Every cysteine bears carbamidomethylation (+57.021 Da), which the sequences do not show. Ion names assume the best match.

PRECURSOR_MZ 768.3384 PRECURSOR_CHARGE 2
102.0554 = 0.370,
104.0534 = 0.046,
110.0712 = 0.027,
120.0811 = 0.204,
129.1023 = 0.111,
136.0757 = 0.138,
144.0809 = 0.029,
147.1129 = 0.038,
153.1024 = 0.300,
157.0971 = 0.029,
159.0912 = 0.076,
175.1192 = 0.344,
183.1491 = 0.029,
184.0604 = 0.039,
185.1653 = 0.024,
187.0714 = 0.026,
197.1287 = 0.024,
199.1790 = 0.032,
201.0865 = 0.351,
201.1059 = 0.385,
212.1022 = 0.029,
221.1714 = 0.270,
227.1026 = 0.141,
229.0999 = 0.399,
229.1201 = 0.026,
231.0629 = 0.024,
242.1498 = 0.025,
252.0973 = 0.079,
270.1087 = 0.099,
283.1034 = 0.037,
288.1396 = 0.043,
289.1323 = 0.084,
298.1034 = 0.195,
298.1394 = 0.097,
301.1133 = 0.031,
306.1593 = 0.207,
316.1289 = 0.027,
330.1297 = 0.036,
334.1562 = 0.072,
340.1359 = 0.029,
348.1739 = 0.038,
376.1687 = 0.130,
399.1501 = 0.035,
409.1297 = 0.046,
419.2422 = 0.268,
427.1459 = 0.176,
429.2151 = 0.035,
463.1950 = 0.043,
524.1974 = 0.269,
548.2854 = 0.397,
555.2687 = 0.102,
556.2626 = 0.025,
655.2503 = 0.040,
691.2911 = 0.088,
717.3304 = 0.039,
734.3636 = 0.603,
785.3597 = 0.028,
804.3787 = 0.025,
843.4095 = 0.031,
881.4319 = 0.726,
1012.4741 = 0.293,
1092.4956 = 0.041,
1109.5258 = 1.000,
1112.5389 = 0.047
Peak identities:
102.0554  immonium E
104.0534  immonium M
120.0811  immonium F
159.0912  immonium W
175.1192  y1
187.0714  internal-DA
201.0865  internal-AE
201.1059  internal-PM-28
227.1026  internal-EP
229.0999  internal-PM
270.1087  a3
289.1323  y2-17
298.1034  b3
298.1394  internal-AEP
306.1593  y2
316.1289  internal-WE
334.1562  internal-FW
376.1687  internal-PMF
399.1501  a4
409.1297  b4-18
419.2422  y3
427.1459  b4
429.2151  internal-WEI
463.1950  internal-FWE
524.1974  b5
548.2854  y4
555.2687  y8^2+
691.2911  internal-PMFWE
717.3304  y5-17
734.3636  y5
804.3787  internal-PMFWEI
881.4319  y6
1012.4741  y7
1092.4956  y8-17
1109.5258  y8
Best hit: [-17.0265]-QDAEPMFWEIMR
Posterior probability: 99%
PTMs: cyclisation to pyroglutamate on the N-terminus | Formula: C69H98N16O20S2 | Calculated mass: 1534.6585 Da | Precursor error: +2.5 ppm | Matched intensity: 82% | Protein match: Guanine nucleotide exchange factor for Rab-3A (RAB3IL1, Q8TBN0) | Residues: 354-365 | Protein's organism: Homo sapiens | Order not fixed by the main ion series: Q1-A3

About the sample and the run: Species of origin: Homo sapiens. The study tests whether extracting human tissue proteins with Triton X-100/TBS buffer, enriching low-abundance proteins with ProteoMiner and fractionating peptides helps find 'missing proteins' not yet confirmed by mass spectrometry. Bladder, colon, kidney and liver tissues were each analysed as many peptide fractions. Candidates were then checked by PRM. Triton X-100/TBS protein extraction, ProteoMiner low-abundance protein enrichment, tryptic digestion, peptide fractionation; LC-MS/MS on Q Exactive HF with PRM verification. The sample: material: kidney tissue; method: LC-MS/MS, Q Exactive HF. The digest was prepared with trypsin. For these spectra the fragmentation method was HCD.